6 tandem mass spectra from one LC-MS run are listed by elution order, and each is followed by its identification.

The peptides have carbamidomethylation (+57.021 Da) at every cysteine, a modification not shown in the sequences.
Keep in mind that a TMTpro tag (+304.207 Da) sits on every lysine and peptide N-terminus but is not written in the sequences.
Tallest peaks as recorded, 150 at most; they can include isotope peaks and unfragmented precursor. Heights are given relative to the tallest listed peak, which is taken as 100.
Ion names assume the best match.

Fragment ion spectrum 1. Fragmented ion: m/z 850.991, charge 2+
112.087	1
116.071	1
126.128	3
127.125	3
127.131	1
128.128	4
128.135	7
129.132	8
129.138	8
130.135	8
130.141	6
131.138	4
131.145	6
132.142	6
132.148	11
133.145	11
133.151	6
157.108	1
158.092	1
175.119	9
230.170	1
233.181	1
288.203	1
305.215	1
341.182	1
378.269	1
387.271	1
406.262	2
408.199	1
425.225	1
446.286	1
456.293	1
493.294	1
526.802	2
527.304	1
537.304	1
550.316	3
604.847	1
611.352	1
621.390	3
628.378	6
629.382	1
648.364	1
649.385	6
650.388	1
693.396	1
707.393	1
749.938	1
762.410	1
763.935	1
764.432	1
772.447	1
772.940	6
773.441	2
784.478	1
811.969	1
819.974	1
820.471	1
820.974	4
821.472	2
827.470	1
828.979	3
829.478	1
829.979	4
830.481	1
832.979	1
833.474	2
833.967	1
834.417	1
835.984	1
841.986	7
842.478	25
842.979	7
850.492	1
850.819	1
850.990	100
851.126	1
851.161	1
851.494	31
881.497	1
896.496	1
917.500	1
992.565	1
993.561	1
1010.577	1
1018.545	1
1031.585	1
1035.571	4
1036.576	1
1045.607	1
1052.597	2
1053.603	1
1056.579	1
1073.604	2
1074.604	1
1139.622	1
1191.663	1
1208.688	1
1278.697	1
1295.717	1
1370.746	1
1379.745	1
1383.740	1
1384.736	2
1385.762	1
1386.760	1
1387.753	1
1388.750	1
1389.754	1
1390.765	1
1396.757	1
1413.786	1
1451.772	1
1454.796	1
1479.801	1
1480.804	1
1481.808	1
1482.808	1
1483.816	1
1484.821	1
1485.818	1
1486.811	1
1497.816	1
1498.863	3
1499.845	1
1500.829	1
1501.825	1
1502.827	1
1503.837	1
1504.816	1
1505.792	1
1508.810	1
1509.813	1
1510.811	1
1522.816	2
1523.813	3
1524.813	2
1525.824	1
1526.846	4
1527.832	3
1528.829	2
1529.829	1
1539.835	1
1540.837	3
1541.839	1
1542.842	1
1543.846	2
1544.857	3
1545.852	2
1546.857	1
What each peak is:
112.087 → imm(R-17)
126.128 → reporter
127.125 → reporter
127.131 → reporter
128.128 → reporter
128.135 → reporter
129.132 → reporter
129.138 → reporter
130.135 → reporter
130.141 → reporter
131.138 → reporter
131.145 → reporter
132.142 → reporter
132.148 → reporter
133.145 → reporter
133.151 → reporter
157.108 → y1-18
158.092 → y1-17
175.119 → y1
288.203 → y2
305.215 → cleaved tag
341.182 → int SGVP
378.269 → a1
387.271 → y3
406.262 → b1
425.225 → int PGNR
456.293 → y4-18
493.294 → b2
526.802 → y10^2
527.304 → y10^2 13C
537.304 → b8^2
550.316 → b3
604.847 → y12^2
611.352 → y6-17
621.390 → a4
628.378 → y6
629.382 → y6 13C
648.364 → y13^2
649.385 → b4
650.388 → b4 13C
707.393 → b12^2
763.935 → b13^2
764.432 → b13^2 13C
784.478 → y7
841.986 → prec-18^2
842.478 → prec-17^2
842.979 → prec-17^2 13C
850.990 → prec^2
851.494 → prec^2 13C
881.497 → y8-17
917.500 → b7
1035.571 → y10-17
1036.576 → y10-17 13C
1045.607 → a8
1052.597 → y10
1053.603 → y10 13C
1056.579 → b8-17
1073.604 → b8
1074.604 → b8 13C
1191.663 → y12-17
1208.688 → y12
1278.697 → y13-17
1295.717 → y13
1396.757 → b12-17
1413.786 → b12
Putative peptide: TSGVPGNRPGSVIR (prob. 0.99)
Modified residues: only the fixed ones; Formula: C66[13C]7H126N22[15N]2O22; Bonds covered: 9 of 13

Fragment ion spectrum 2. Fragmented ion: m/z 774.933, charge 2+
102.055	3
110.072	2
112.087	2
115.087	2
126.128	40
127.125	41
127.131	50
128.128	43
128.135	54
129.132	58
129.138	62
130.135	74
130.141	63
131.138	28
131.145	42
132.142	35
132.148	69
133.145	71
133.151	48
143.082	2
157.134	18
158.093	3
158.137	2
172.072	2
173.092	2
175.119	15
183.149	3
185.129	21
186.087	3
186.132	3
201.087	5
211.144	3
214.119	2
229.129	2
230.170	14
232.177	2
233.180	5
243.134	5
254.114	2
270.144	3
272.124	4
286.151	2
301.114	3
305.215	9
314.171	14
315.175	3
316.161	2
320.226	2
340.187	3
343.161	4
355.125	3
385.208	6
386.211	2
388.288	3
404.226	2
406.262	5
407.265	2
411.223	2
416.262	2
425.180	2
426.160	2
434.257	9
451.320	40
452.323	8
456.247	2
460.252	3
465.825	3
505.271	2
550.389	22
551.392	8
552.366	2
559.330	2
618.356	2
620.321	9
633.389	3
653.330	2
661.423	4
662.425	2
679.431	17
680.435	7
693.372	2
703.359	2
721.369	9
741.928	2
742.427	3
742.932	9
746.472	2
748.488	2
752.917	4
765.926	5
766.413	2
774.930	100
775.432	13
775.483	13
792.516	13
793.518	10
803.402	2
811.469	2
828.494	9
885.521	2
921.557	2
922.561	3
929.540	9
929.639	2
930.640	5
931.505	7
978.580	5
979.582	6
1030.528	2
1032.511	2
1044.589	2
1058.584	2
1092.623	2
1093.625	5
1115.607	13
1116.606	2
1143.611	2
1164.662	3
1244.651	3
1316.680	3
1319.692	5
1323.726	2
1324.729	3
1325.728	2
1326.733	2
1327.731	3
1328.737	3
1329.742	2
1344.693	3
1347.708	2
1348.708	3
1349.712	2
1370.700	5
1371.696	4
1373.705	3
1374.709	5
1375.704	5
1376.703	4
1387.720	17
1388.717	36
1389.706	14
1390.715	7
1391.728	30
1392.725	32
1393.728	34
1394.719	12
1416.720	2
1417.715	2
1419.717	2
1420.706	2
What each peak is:
102.055 → imm(E)
112.087 → imm(R-17)
126.128 → reporter
127.125 → reporter
127.131 → reporter
128.128 → reporter
128.135 → reporter
129.132 → reporter
129.138 → reporter
130.135 → reporter
130.141 → reporter
131.138 → reporter
131.145 → reporter
132.142 → reporter
132.148 → reporter
133.145 → reporter
133.151 → reporter
158.093 → y1-17
175.119 → y1
229.129 → y2-17
305.215 → cleaved tag
315.175 → y3-18
316.161 → y3-17
404.226 → y4
406.262 → a1
407.265 → a1 13C
434.257 → b1
505.271 → y5
618.356 → y6
620.321 → b3
693.372 → a4
703.359 → b4-18
721.369 → b4
765.926 → prec-18^2
766.413 → prec-17^2
774.930 → prec^2
775.432 → prec^2 13C
811.469 → y8-17
828.494 → y8
929.540 → y9
931.505 → b6
1044.589 → b7
1058.584 → y10
1115.607 → y11
1116.606 → y11 13C
Putative peptide: EGETPLLTASAR (prob. 0.99)
Modified residues: only the fixed ones; Formula: C60[13C]7H114N16[15N]2O23; Bonds covered: 8 of 11

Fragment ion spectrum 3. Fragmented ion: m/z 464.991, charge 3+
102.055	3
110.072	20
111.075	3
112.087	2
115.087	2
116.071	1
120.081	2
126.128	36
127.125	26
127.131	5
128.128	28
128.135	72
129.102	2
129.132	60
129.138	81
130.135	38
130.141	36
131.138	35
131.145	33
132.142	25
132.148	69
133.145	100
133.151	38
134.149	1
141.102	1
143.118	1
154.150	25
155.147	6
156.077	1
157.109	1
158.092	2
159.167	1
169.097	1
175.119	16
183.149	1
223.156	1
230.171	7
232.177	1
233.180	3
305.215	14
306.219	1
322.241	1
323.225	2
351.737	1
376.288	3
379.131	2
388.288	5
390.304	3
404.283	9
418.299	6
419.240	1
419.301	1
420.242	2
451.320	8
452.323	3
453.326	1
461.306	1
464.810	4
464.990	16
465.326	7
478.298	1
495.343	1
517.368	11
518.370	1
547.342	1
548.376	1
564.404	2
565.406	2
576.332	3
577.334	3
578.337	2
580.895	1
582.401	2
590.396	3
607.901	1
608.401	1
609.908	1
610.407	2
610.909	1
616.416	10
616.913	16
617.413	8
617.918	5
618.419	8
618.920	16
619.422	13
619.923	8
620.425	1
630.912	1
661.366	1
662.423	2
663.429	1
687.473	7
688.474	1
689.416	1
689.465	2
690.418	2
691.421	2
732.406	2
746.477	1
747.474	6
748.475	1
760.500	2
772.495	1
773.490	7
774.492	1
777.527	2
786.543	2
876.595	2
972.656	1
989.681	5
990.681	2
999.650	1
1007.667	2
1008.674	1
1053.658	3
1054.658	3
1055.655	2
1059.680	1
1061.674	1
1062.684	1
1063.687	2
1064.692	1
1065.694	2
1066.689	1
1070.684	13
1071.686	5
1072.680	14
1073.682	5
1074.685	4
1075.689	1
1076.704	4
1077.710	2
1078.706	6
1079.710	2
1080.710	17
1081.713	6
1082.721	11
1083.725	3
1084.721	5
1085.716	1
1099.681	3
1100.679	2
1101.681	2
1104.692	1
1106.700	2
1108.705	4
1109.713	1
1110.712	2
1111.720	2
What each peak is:
112.087 → imm(R-17)
126.128 → reporter
127.125 → reporter
127.131 → reporter
128.128 → reporter
128.135 → reporter
129.132 → reporter
129.138 → reporter
130.135 → reporter
130.141 → reporter
131.138 → reporter
131.145 → reporter
132.142 → reporter
132.148 → reporter
133.145 → reporter
133.151 → reporter
134.149 → reporter
157.109 → y1-18
158.092 → y1-17
175.119 → y1
305.215 → cleaved tag
306.219 → cleaved tag 13C
376.288 → a1
404.283 → b1
464.990 → prec^3
465.326 → prec^3 13C
495.343 → y6^2
517.368 → b2
518.370 → b2 13C
590.396 → y2-17
687.473 → b4
688.474 → b4 13C
689.465 → y3-17
760.500 → y4-17
777.527 → y4
786.543 → b5
876.595 → y5
972.656 → y6-17
989.681 → y6
990.681 → y6 13C
Putative peptide: VLVAVKR (prob. 0.99)
Modified residues: only the fixed ones; Formula: C52[13C]14H119N13[15N]4O14; Bonds covered: 6 of 6

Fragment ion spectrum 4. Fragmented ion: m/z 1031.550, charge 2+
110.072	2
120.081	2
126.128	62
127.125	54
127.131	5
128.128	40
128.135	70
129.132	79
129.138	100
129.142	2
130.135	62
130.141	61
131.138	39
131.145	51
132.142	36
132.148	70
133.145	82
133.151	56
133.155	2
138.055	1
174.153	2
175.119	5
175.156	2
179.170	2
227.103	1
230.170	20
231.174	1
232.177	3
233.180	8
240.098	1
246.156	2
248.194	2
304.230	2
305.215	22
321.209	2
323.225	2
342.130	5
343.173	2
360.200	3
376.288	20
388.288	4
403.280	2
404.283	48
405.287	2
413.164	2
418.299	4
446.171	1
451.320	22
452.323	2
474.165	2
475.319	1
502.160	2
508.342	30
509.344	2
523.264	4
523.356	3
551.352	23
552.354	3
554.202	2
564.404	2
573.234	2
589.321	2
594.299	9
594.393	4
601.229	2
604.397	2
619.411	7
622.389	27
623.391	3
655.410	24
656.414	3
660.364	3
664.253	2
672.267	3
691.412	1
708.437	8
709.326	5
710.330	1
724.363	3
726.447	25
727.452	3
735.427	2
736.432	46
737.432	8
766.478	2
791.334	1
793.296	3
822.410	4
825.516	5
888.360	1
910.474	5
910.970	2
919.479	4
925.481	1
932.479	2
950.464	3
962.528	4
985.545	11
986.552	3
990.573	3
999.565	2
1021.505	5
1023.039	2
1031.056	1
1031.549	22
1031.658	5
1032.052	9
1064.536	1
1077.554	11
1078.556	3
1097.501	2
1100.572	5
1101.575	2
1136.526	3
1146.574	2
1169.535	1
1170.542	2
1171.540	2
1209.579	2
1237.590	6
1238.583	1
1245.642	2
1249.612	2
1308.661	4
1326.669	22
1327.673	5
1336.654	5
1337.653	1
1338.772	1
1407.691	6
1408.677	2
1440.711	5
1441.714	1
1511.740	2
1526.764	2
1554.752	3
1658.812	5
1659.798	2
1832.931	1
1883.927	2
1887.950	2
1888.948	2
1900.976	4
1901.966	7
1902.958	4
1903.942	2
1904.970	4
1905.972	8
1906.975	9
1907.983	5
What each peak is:
120.081 → imm(F)
126.128 → reporter
127.125 → reporter
127.131 → reporter
128.128 → reporter
128.135 → reporter
129.132 → reporter
129.138 → reporter
129.142 → reporter
130.135 → reporter
130.141 → reporter
131.138 → reporter
131.145 → reporter
132.142 → reporter
132.148 → reporter
133.145 → reporter
133.151 → reporter
133.155 → reporter
227.103 → int PE
305.215 → cleaved tag
342.130 → int PED
376.288 → a1
404.283 → b1
405.287 → b1 13C
446.171 → int DCVA
451.320 → y1
452.323 → y1 13C
502.160 → int PEDC
508.342 → y2
509.344 → y2 13C
523.356 → a2
551.352 → b2
552.354 → b2 13C
594.393 → a3
601.229 → int PEDCV
622.389 → b3
623.391 → b3 13C
655.410 → y3
656.414 → y3 13C
672.267 → int PEDCVA
708.437 → y4-18
726.447 → y4
727.452 → y4 13C
736.432 → b4
737.432 → b4 13C
825.516 → y5
962.528 → b6
985.545 → y6
986.552 → y6 13C
1023.039 → prec-17^2
1031.549 → prec^2
1032.052 → prec^2 13C
1077.554 → b7
1078.556 → b7 13C
1100.572 → y7
1101.575 → y7 13C
1237.590 → b8
1238.583 → b8 13C
1308.661 → y9-18
1326.669 → y9
1327.673 → y9 13C
1336.654 → b9
1337.653 → b9 13C
1407.691 → b10
1440.711 → y10
1441.714 → y10 13C
1511.740 → y11
1526.764 → a11
1554.752 → b11
1658.812 → y12
Putative peptide: VFANPEDCVAFGK (prob. 0.99)
Modified residues: only the fixed ones; Formula: C81[13C]14H146N18[15N]4O26S; Bonds covered: 11 of 12

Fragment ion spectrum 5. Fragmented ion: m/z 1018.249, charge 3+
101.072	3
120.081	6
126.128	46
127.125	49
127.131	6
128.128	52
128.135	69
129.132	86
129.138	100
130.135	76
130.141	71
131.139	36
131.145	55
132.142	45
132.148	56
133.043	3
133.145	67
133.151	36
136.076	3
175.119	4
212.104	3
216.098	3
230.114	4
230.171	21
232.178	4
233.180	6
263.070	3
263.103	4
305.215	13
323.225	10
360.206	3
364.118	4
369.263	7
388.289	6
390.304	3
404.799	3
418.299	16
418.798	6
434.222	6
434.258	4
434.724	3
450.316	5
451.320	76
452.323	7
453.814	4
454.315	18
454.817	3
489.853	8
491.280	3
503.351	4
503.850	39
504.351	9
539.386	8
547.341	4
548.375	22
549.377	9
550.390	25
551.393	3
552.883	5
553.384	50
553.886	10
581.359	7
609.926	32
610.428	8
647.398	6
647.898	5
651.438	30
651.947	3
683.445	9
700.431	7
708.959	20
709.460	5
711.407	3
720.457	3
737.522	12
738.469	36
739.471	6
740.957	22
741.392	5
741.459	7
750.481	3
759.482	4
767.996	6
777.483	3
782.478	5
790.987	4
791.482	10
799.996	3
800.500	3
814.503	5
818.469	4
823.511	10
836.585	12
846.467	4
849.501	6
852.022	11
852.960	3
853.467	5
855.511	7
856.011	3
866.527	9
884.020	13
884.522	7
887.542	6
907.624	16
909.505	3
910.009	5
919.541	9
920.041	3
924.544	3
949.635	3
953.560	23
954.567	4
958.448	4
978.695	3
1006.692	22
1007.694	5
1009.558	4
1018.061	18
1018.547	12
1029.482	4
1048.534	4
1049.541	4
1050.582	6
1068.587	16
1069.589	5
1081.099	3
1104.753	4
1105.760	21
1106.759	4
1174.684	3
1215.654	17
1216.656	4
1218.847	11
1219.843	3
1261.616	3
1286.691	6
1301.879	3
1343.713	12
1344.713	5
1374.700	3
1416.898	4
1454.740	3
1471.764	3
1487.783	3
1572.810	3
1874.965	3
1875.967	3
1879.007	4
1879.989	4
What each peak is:
101.072 → imm(Q)
120.081 → imm(F)
126.128 → reporter
127.125 → reporter
127.131 → reporter
128.128 → reporter
128.135 → reporter
129.132 → reporter
129.138 → reporter
130.135 → reporter
130.141 → reporter
131.139 → reporter
131.145 → reporter
132.142 → reporter
132.148 → reporter
133.145 → reporter
133.151 → reporter
212.104 → int TQ-18
216.098 → int SQ
230.114 → int TQ
263.070 → int M[Oxidation]D
263.103 → int FD
305.215 → cleaved tag
364.118 → int M[Oxidation]DT
369.263 → b1^2
451.320 → y1
452.323 → y1 13C
454.315 → b3^2
454.817 → b3^2 13C
503.850 → b4^2
504.351 → b4^2 13C
550.390 → y2
551.393 → y2 13C
553.384 → b5^2
553.886 → b5^2 13C
609.926 → b6^2
610.428 → b6^2 13C
651.438 → y3
683.445 → b7^2
720.457 → y4-18
737.522 → b1
738.469 → y4
739.471 → y4 13C
740.957 → b8^2
741.459 → b8^2 13C
782.478 → b9-18^2
791.482 → b9^2
836.585 → b2
849.501 → y5-17
855.511 → b10^2
856.011 → b10^2 13C
866.527 → y5
884.020 → b11^2
884.522 → b11^2 13C
907.624 → b3
919.541 → b12^2
920.041 → b12^2 13C
953.560 → y6
954.567 → y6 13C
978.695 → a4
1006.692 → b4
1007.694 → b4 13C
1050.582 → b14^2
1068.587 → y7
1069.589 → y7 13C
1105.760 → b5
1106.759 → b5 13C
1215.654 → y8
1216.656 → y8 13C
1218.847 → b6
1219.843 → b6 13C
1286.691 → y9
1301.879 → b7-64
1343.713 → y10
1344.713 → y10 13C
1454.740 → y11-17
1471.764 → y11
1572.810 → y12
Putative peptide: KVAVVLM[Oxidation]DTQGAFDSQSTVK (prob. 0.99)
Modified residues: oxidation on M7; Formula: C116[13C]21H229N27[15N]6O41S; Bonds covered: 19 of 19

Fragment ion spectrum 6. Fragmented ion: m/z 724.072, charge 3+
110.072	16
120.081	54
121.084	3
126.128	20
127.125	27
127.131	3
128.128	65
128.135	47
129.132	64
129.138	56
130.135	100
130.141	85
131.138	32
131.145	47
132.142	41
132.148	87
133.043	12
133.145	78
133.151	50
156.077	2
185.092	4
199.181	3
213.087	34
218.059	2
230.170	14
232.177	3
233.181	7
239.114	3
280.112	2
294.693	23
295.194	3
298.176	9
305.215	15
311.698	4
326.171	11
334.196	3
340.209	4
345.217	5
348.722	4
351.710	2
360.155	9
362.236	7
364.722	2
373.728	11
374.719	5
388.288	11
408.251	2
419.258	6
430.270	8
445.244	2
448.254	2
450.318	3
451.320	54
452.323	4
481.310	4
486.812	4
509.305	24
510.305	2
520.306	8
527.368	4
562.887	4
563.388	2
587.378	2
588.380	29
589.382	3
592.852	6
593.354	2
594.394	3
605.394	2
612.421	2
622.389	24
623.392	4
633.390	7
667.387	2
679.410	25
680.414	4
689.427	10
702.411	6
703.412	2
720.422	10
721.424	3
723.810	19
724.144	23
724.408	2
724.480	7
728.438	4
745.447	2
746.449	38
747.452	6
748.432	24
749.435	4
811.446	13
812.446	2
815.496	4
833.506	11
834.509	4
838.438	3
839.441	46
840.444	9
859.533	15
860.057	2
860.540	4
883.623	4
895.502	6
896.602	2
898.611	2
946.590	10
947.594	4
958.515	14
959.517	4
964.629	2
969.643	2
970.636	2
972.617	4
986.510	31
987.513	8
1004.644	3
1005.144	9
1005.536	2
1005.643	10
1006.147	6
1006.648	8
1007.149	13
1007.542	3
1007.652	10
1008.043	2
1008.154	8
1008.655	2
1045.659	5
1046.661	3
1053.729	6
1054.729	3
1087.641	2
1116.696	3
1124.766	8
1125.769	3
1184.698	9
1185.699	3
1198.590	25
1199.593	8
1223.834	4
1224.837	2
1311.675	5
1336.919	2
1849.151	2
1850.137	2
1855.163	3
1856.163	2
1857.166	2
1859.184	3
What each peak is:
110.072 → imm(H)
120.081 → imm(F)
121.084 → imm(F) 13C
126.128 → reporter
127.125 → reporter
127.131 → reporter
128.128 → reporter
128.135 → reporter
129.132 → reporter
129.138 → reporter
130.135 → reporter
130.141 → reporter
131.138 → reporter
131.145 → reporter
132.142 → reporter
132.148 → reporter
133.043 → imm(C(cam))
133.145 → reporter
133.151 → reporter
185.092 → int PD-28
213.087 → int PD
218.059 → int GC
239.114 → int TH
294.693 → y2^2
295.194 → y2^2 13C
305.215 → cleaved tag
326.171 → int PDI
345.217 → y3^2
360.155 → int FPD
362.236 → b1
364.722 → y4-18^2
373.728 → y4^2
430.270 → y5^2
451.320 → y1
452.323 → y1 13C
481.310 → a2
486.812 → y6^2
509.305 → b2
510.305 → b2 13C
588.380 → y2
589.382 → y2 13C
592.852 → y8^2
593.354 → y8^2 13C
594.394 → a3
622.389 → b3
623.392 → b3 13C
679.410 → b4
680.414 → b4 13C
689.427 → y3
728.438 → y4-18
746.449 → y4
747.452 → y4 13C
811.446 → a5
812.446 → a5 13C
839.441 → b5
840.444 → b5 13C
859.533 → y5
860.540 → y5 13C
958.515 → a6
959.517 → a6 13C
972.617 → y6
986.510 → b6
987.513 → b6 13C
1087.641 → y7
1184.698 → y8
1185.699 → y8 13C
1198.590 → b8
1199.593 → b8 13C
1311.675 → b9
Putative peptide: GFLGCFPDIIGTHK (prob. 0.99)
Modified residues: only the fixed ones; Formula: C88[13C]14H158N20[15N]4O25S; Bonds covered: 13 of 13
Likely also present: NTISLLVAGLKK, 3+, precursor 723.81. Ions: b2 520.306, b3 633.390, b4 720.422, b5 833.506, y2 883.623, b6 946.590, b7 1045.659, y4 1053.729, b8 1116.696, y5 1124.766, y6 1223.834, y7 1336.919

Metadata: Sample details: organism: Homo sapiens; influenza A virus; strain: A549; material: cells; fraction: F13. Cleaved with trypsin. Peptide fragmentation: HCD.